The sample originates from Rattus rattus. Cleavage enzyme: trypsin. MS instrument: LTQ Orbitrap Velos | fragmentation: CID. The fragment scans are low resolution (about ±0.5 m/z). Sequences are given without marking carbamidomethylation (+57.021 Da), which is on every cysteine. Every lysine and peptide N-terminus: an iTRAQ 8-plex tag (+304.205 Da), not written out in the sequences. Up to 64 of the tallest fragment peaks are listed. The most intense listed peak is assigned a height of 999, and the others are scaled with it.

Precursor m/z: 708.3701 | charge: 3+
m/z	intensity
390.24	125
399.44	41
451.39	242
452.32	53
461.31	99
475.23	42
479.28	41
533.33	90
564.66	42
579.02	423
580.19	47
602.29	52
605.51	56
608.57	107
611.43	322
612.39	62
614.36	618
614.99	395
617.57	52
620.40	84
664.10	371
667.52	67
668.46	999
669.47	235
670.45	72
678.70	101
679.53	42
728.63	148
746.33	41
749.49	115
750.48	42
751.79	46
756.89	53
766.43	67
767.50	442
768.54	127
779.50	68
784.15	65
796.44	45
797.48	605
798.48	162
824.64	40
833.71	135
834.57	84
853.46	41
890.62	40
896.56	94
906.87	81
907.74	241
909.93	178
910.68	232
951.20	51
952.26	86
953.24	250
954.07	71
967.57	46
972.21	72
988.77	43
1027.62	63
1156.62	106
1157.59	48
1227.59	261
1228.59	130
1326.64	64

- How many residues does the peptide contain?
  Length: 13 residues.

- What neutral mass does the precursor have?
  (m/z − 1.00728) × 3 = 2122.088 Da.

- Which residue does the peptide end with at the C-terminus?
  K, lysine.

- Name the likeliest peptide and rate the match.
  DLSFPYEAVEGCK
Conf.: 99%
Alternative assignments: -

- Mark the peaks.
  y1 at 451.39, y2 at 611.43, y3 at 668.46, y4 at 797.48, y4(2+) at 399.44, y5 at 896.56, y6 at 967.57, b2 at 533.33, b3 at 620.40, b4 at 767.50, b6 at 1027.62, b7 at 1156.62, b7(2+) at 579.02, b8 at 1227.59, b8(2+) at 614.36, b9 at 1326.64, b9(2+) at 664.10, b10(2+) at 728.63, b11(2+) at 756.89, y4-H2O at 779.50, b4-H2O at 749.49, b8-H2O(2+) at 605.51, y1 13C at 452.32, y2 13C at 612.39, y3 13C at 669.47, b4-H2O 13C at 750.48, b4 13C at 768.54, y4 13C at 798.48, b7 13C at 1157.59, b8 13C at 1228.59

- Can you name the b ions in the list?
  b2, b3, b4, b6, b7, b8, b9, b10 and b11.

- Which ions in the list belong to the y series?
  y1, y2, y3, y4, y5 and y6.

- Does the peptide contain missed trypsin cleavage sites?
  Zero.

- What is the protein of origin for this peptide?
  A-kinase anchor protein 1, mitochondrial (Akap1, O88884, Rattus norvegicus), residues 149 to 161.